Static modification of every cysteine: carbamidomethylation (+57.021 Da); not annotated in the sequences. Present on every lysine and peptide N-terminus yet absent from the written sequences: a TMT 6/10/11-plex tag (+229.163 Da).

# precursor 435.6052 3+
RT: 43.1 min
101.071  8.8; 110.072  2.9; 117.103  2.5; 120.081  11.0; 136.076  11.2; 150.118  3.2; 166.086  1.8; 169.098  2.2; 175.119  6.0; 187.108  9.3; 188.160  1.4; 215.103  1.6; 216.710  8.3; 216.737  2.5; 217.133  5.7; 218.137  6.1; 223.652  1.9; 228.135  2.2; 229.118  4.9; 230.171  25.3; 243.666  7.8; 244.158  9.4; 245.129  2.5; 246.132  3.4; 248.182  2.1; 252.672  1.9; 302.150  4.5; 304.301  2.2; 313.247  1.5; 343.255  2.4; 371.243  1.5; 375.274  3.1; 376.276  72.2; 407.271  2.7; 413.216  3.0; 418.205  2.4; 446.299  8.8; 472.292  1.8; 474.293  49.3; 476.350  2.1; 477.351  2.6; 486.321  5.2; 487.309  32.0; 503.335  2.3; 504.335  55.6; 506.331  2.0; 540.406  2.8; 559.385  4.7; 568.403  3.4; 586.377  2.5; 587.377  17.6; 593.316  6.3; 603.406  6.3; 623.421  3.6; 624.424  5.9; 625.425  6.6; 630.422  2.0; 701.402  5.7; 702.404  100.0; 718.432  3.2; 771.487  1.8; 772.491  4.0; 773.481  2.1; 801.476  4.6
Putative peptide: PFLDVQK (high, 95%)
Mods: only the fixed ones; Mass error: +2.5 ppm; Intensity explained: 75%; Bond coverage: 5 of 6; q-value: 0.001; Residues whose order the peaks leave open: P1-F2
Ions assigned: {"101.071": "immonium Q", "120.081": "immonium F", "187.108": "internal DV-CO", "215.103": "internal DV", "228.135": "internal VQ", "229.118": "internal LD", "230.171": "cleaved tag", "244.158": "y2-NH3++", "252.672": "y2++", "376.276": "y1", "446.299": "a2", "474.293": "b2", "487.309": "y2-NH3", "504.335": "y2", "559.385": "a3", "586.377": "y3-NH3", "587.377": "b3", "603.406": "y3", "701.402": "y4-NH3", "702.404": "b4", "718.432": "y4", "773.481": "a5", "801.476": "b5"}

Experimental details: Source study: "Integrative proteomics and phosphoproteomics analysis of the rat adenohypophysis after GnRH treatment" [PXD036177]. Sample source (organism): Rattus norvegicus. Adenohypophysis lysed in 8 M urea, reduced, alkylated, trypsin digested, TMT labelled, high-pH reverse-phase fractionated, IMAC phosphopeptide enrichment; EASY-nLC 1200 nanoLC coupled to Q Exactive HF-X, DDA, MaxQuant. Sample details: material: adenohypophysis; multiplexed conditions: negative control and GnRH (gonadorelin) treated. Enzymatic digestion was performed using trypsin. Fragmentation by HCD.